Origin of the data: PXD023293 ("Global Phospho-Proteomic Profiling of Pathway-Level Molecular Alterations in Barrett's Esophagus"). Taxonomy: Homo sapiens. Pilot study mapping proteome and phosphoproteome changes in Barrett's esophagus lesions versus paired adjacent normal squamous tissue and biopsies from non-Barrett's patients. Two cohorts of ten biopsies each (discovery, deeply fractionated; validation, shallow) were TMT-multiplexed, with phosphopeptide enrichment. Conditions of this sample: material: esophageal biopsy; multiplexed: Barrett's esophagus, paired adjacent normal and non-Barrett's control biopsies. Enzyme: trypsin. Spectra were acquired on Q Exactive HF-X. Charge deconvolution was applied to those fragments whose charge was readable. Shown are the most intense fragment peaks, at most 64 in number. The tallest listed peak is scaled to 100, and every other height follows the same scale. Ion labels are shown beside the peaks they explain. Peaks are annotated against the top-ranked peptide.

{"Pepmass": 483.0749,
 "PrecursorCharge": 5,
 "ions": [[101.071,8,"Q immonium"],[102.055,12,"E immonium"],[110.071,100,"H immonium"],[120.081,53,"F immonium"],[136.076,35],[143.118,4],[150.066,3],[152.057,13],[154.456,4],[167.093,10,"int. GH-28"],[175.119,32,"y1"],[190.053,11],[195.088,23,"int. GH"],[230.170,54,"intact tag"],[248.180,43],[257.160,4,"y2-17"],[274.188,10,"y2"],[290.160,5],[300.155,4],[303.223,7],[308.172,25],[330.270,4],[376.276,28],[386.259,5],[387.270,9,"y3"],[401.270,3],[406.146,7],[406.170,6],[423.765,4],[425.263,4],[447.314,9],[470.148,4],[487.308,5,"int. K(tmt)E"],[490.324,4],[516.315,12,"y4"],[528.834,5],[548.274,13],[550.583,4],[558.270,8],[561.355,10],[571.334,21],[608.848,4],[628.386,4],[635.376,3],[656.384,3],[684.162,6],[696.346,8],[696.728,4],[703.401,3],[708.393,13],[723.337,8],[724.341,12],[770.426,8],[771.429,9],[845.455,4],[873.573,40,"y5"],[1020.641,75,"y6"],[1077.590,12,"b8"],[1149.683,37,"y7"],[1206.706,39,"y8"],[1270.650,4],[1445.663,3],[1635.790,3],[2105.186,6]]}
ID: (tmt)-LGHPDTLNQGEFK(tmt)ELVR
Posterior probability: 99%
PTMs: a TMT 6/10/11-plex tag on the N-terminus and a TMT 6/10/11-plex tag on K13; Molecular formula: C102[13C]8H177N27[15N]2O31; Matched intensity: 57%; Bonds covered: 9 of 16; Protein's organism: Homo sapiens; Order not fixed by the main ion series: L1-N8